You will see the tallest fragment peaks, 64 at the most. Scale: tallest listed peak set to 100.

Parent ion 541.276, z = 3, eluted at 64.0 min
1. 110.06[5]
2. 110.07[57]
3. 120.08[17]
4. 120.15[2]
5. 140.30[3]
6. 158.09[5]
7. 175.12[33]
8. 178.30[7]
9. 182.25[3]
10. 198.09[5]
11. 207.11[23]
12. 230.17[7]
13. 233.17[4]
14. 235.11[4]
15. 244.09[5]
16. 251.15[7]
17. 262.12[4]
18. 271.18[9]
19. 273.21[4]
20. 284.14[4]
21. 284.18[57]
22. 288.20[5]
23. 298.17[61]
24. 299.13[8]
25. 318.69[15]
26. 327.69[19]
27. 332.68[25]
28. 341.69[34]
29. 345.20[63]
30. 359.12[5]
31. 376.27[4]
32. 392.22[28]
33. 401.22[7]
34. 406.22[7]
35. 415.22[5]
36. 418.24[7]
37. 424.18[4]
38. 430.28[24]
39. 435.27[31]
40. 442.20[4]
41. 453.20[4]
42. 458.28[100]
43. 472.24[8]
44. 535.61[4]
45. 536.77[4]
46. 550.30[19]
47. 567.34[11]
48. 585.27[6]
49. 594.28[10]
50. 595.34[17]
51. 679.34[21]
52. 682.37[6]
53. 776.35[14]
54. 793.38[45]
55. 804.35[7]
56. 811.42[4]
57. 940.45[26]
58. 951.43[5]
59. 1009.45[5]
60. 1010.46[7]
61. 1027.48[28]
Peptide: [+229.1629]-DLHSFNEDFLR 0.99
Mods: a TMT 6/10/11-plex tag on the N-terminus | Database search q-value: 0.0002 | Protein's organism: Mus musculus | Measured neutral mass: 1620.806 Da | Residues whose order the peaks leave open: none
Peaks accounted for: y1 (175.12), y2 (288.20), y3 (435.27), y4 (550.30), y5 (679.34), y6 (793.38), y7 (940.45), y8 (1027.48), b1 (345.20), b2 (458.28), b3 (595.34), b3(2+) (298.17), b4 (682.37), b4(2+) (341.69), b5(2+) (415.22), b6(2+) (472.24), b7(2+) (536.77), b8(2+) (594.28), y1-NH3 (158.09), y2-NH3 (271.18), y3-NH3 (418.24), y6-NH3 (776.35), y8-NH3 (1010.46), b4-H2O(2+) (332.68), b5-H2O(2+) (406.22), b8-H2O(2+) (585.27), a2 (430.28), a3 (567.34), int(SF-CO) (207.11), int(SF) (235.11), int(NE) (244.09), int(LH) (251.15), int(FN) (262.12), int(NED) (359.12), Imm-H (110.07), Imm-F (120.08), tag ion (230.17)

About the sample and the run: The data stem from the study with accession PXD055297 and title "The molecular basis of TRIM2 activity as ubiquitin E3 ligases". The study's record names Homo sapiens and Mus musculus. Conditions of this sample: method: TMT isobaric labelling, high pH reversed-phase fractionation, nanoLC-MS/MS DDA; fraction: fraction 10. The peptides come from proteins digested with trypsin. Precursors were fragmented using HCD.